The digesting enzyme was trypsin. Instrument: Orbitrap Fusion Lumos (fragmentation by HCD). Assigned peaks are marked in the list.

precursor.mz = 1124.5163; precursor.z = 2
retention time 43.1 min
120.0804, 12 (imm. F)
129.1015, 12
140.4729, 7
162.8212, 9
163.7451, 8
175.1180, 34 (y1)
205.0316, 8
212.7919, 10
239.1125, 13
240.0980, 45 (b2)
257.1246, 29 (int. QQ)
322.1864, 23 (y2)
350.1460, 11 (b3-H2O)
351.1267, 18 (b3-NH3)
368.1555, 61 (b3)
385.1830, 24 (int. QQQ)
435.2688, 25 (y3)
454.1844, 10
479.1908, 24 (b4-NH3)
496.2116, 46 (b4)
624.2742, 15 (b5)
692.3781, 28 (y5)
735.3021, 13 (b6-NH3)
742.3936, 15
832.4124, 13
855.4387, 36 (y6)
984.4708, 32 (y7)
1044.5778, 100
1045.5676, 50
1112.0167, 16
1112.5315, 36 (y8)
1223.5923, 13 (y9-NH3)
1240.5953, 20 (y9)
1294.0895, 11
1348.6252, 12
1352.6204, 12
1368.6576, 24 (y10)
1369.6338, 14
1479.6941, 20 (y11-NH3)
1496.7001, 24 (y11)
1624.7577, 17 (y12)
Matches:
1. [-17.0265]-QQQQQQQQQQEYQELFR: 99%
Monoisotopic mass: 2247.0305 Da
Precursor mass error: -5.5 ppm
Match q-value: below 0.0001
Measured neutral mass: 2247.018 Da